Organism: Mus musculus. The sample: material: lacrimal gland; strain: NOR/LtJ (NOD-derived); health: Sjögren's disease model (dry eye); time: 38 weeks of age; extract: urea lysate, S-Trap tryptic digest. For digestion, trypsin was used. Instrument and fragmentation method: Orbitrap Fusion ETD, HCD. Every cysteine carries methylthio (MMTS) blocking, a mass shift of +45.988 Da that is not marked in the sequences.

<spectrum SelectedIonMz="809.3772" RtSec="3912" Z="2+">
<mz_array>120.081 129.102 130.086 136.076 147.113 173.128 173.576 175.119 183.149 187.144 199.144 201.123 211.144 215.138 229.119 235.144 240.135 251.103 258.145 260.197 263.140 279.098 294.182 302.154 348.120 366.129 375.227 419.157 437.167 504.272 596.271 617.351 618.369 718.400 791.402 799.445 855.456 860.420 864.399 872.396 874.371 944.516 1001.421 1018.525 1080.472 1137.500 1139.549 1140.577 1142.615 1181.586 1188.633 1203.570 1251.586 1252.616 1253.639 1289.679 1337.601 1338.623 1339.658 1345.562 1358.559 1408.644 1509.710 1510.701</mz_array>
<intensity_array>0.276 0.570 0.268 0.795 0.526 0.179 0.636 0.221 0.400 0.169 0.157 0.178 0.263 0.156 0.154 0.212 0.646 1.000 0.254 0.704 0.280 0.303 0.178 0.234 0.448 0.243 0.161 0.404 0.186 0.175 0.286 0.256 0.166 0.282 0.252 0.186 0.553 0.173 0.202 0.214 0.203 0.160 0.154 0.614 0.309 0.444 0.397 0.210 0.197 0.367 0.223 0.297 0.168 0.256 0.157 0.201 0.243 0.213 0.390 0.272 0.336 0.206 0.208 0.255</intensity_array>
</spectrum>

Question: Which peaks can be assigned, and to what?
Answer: 147.11 (y1 +K); 260.20 (y2 +L); 375.23 (y3 +D); 504.27 (y4 +E); 617.35 (y5 +I); 718.40 (y6 +T); 855.46 (y7 +H); 1018.53 (y8 +Y); 1181.59 (y9 +Y); 1252.62 (y10 +A); 1339.66 (y11 +S); 279.10 (b2 +DY); 366.13 (b3 +S); 437.17 (b4 +A); 1358.56 (b11); 129.10 (y1-H2O); 130.09 (y1-NH3); 348.12 (b3-H2O); 419.16 (b4-H2O); 251.10 (a2); 187.14 (int. TI-CO); 201.12 (int. DL-CO); 215.14 (int. TI); 229.12 (int. DL); 136.08 (immonium Y)

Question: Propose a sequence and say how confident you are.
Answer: DYSAYYHTIEDLK (firm, 99%)

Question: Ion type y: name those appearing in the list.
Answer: y1, y2, y3, y4, y5, y6, y7, y8, y9, y10 and y11.

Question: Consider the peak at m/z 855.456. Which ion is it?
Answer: The ion y7 accounts for m/z 855.456: the last 7 residues (HTIEDLK), charge 1+.